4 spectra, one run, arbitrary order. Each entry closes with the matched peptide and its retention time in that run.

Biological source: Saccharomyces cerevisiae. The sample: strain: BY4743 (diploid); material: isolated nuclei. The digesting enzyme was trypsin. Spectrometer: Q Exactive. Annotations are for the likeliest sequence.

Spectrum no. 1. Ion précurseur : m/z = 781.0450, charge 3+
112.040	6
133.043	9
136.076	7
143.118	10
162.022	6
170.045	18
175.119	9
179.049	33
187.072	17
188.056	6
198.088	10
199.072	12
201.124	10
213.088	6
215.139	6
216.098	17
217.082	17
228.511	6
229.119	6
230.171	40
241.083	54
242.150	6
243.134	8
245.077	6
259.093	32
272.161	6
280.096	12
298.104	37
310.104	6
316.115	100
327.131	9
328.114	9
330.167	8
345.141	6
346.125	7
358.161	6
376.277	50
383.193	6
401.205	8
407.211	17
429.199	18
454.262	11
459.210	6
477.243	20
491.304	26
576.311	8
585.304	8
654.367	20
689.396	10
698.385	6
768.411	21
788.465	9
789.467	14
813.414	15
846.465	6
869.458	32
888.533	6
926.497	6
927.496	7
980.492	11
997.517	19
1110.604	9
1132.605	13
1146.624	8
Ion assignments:
376.277 → y1+
491.304 → y2+
654.367 → y3+
768.411 → y4+
869.458 → y5+
997.517 → y6+
1110.604 → y7+
259.093 → b2+
316.115 → b3+
429.199 → b4+
980.492 → y6-NH3+
241.083 → b2-H2O+
298.104 → b3-H2O+
401.205 → a4+
187.072 → internal-EG
198.088 → internal-SQ-H2O
199.072 → internal-TD-H2O
201.124 → internal-DI-CO
215.139 → internal-IT
216.098 → internal-SQ
217.082 → internal-TD
229.119 → internal-DI
242.150 → internal-QI
243.134 → internal-IE
272.161 → internal-GIT
327.131 → internal-ESQ-H2O
328.114 → internal-EES-H2O
330.167 → internal-ITD
345.141 → internal-ESQ
346.125 → internal-EES
358.161 → internal-DIE
459.210 → internal-TDIE
136.076 → imm. Y
230.171 → cleaved tag
First choice: [Acetyl]-SEGITDIEESQIQTNYDK[TMT6plex]
ID confidence: 99%
Retention time: 106.9 min

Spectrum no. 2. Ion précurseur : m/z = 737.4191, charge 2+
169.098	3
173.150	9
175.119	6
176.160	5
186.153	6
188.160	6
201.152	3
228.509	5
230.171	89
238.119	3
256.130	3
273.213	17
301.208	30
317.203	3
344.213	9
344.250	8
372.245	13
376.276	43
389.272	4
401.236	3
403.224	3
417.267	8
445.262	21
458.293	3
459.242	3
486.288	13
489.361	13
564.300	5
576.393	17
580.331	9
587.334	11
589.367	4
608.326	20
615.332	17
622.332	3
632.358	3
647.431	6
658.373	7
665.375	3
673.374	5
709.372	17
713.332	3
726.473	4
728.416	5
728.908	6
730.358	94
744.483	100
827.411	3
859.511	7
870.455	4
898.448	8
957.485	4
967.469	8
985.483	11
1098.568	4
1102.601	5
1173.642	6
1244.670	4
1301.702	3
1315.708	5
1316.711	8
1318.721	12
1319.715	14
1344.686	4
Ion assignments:
376.276 → y1+
489.361 → y2+
576.393 → y3+
647.431 → y4+
744.483 → y5+
859.511 → y6+
1102.601 → y8+
1173.642 → y9+
301.208 → b1+
372.245 → b2+
486.288 → b3+
615.332 → b4+
730.358 → b5+
827.411 → b6+
898.448 → b7+
985.483 → b8+
1098.568 → b9+
726.473 → y5-H2O+
713.332 → b5-NH3+
967.469 → b8-H2O+
273.213 → a1+
344.250 → a2+
458.293 → a3+
587.334 → a4+
870.455 → a7+
957.485 → a8+
728.416 → p-H2O++
728.908 → p-NH3++
169.098 → internal-PA
238.119 → internal-PAS-H2O
256.130 → internal-PAS
230.171 → cleaved tag
First choice: [TMT6plex]-AANEDPASIK[TMT6plex]
ID confidence: 99%
Retention time: 61.5 min

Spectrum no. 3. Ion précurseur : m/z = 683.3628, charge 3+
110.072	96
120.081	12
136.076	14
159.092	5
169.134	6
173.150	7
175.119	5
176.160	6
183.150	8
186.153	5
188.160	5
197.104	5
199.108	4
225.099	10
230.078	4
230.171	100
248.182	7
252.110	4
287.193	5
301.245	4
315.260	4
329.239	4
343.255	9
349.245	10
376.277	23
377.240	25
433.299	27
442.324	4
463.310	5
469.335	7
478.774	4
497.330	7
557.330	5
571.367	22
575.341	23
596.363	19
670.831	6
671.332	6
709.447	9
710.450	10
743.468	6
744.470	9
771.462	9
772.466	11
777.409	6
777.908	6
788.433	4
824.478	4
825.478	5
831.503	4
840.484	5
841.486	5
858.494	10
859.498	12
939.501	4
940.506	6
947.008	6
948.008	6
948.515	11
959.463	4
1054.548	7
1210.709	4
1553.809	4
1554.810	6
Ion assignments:
376.277 → y1+
433.299 → y2+
596.363 → y3+
709.447 → y4+
824.478 → y5+
939.501 → y6+
377.240 → b1+
575.341 → b3+
771.462 → b5+
858.494 → b6+
557.330 → b3-H2O+
840.484 → b6-H2O+
349.245 → a1+
743.468 → a5+
197.104 → internal-SH-CO
199.108 → internal-PT
225.099 → internal-SH
230.078 → internal-ND
252.110 → internal-HN
110.072 → imm. H
120.081 → imm. F
136.076 → imm. Y
230.171 → cleaved tag
First choice: [TMT6plex]-FPTPVSHNDDLYGK[TMT6plex]
ID confidence: 99%
Retention time: 122.2 min

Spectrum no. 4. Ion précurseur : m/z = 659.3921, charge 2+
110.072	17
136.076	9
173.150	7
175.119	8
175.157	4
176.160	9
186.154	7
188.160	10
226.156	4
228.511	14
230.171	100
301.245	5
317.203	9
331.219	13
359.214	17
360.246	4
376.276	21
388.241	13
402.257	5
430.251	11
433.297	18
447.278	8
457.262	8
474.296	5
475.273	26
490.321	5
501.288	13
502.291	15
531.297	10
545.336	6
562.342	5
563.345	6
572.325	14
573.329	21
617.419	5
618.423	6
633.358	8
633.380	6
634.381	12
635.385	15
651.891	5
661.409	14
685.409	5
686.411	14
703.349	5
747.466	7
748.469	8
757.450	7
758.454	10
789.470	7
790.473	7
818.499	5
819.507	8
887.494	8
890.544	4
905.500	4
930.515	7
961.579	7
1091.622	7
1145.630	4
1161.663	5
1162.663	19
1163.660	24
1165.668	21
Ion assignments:
376.276 → y1+
433.297 → y2+
562.342 → y3+
633.380 → y4+
359.214 → b1+
430.251 → b2+
501.288 → b3+
572.325 → b4+
685.409 → b5+
331.219 → a1+
402.257 → a2+
230.171 → cleaved tag
First choice: [TMT6plex]-EAAAIAEGK[TMT6plex]
ID confidence: 99%
Retention time: 62.5 min